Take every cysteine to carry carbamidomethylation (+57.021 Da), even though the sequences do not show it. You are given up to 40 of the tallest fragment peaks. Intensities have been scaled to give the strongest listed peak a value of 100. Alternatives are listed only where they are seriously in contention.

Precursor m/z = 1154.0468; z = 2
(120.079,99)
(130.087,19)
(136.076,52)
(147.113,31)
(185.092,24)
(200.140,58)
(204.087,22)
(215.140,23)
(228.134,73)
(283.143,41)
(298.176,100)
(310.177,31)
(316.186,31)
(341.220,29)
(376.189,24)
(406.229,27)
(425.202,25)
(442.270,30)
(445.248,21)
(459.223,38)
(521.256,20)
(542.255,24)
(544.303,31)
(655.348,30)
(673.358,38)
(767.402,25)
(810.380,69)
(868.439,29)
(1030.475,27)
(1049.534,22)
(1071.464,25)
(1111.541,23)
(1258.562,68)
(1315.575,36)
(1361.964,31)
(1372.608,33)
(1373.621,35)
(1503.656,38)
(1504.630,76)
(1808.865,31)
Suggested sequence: TTLLDFIMGGPMGYTSTDTGTK (confident)
Modified residues: none | Formula: C100H159N23O35S2 | Precursor error: -0.9 ppm | Share of listed intensity explained: 56% | Taxon: Plasmodium falciparum | Neutral mass: 2306.079 Da
Peak assignments:
y(1)+: 147.113
y(4)+: 406.229
y(5)+: 521.256
y(8)+: 810.380
y(10)+: 1030.475
y(12)+: 1258.562
y(13)+: 1315.575
y(14)+: 1372.608
y(15)+: 1503.656
b(3)+: 316.186
b(5)+: 544.303
b(10)+: 1049.534
y(1)-NH3+: 130.087
b(2)-H2O+: 185.092
b(3)-H2O+: 298.176
b(6)-H2O+: 673.358
internal TL: 215.140
internal LDF: 376.189
imm. F: 120.079
imm. Y: 136.076
y(14)+ iso1: 1373.621

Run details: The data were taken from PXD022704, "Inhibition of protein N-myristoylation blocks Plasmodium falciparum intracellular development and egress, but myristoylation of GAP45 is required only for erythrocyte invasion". Organism(s): Plasmodium falciparum 3D7. Recorded for this sample: strain: 3D7; material: schizont-stage parasites (saponin-lysed infected erythrocytes); treatment: vehicle (DMSO); time: 11 hours labelling, 34 to 45 hours post-invasion; medium: RPMI 1640 with Albumax II; extract: YnMyr-labelled proteins, neutravidin enriched. Digested with trypsin. Instrument used: Q Exactive.